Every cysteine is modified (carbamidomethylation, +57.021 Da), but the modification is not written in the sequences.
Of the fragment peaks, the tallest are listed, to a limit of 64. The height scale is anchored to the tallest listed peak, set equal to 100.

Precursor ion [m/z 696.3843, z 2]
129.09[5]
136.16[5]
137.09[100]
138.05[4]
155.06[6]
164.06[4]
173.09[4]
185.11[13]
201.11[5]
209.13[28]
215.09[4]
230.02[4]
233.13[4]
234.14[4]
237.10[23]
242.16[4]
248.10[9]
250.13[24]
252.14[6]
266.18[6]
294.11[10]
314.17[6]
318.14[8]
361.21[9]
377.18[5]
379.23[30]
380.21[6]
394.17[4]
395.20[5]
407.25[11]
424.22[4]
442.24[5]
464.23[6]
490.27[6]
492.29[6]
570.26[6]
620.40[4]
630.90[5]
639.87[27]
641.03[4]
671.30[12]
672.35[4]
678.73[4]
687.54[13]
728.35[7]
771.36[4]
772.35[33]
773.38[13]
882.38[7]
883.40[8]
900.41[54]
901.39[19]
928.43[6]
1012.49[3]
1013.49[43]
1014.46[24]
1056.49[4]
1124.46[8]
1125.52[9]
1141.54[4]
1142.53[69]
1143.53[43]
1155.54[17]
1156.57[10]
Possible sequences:
  LK(+8.01)EIQTTQQER(+10.01) (99%)
Modifications: a heavy SILAC label on K2 and a heavy SILAC label on R11; Calculated monoisotopic mass: 1390.7535 Da; Mass error: +0.4 ppm; From protein: Mitotic checkpoint serine/threonine-protein kinase BUB1 beta (BUB1B, O60566); Position in protein: 453-463; Protein's organism: Homo sapiens; Order not shown by the fragments: none
Identified fragments:
129.09[5] "none"
136.16[5] "none"
137.09[100] "none"
138.05[4] "none"
155.06[6] "none"
164.06[4] "none"
173.09[4] "none"
185.11[13] "y1+"
201.11[5] "none"
209.13[28] "none"
215.09[4] "none"
230.02[4] "none"
233.13[4] "b2-NH3+"
234.14[4] "none"
237.10[23] "none"
242.16[4] "none"
248.10[9] "none"
250.13[24] "b2+"
252.14[6] "none"
266.18[6] "none"
294.11[10] "none"
314.17[6] "y2+"
318.14[8] "none"
361.21[9] "b3-H2O+"
377.18[5] "none"
379.23[30] "b3+"
380.21[6] "b3+ isotope"
394.17[4] "none"
395.20[5] "none"
407.25[11] "none"
424.22[4] "y3-H2O+"
442.24[5] "y3+"
464.23[6] "a4+"
490.27[6] "none"
492.29[6] "b4+"
570.26[6] "y4+"
620.40[4] "b5+"
630.90[5] "none"
639.87[27] "y10++"
641.03[4] "none"
671.30[12] "y5+"
672.35[4] "y5+ isotope"
678.73[4] "none"
687.54[13] "precursor-H2O++"
728.35[7] "none"
771.36[4] "none"
772.35[33] "y6+"
773.38[13] "y6+ isotope"
882.38[7] "y7-H2O+"
883.40[8] "y7-NH3+"
900.41[54] "y7+"
901.39[19] "y7+ isotope"
928.43[6] "none"
1012.49[3] "none"
1013.49[43] "y8+"
1014.46[24] "y8+ isotope"
1056.49[4] "none"
1124.46[8] "y9-H2O+"
1125.52[9] "y9-NH3+"
1141.54[4] "none"
1142.53[69] "y9+"
1143.53[43] "y9+ isotope"
1155.54[17] "none"
1156.57[10] "none"

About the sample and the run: The sample derives from Homo sapiens. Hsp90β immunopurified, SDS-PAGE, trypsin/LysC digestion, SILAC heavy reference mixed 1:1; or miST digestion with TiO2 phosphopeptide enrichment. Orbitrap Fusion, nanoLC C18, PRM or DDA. Acquisition instrument: Orbitrap Fusion. Fragment tolerance: 0.5 m/z.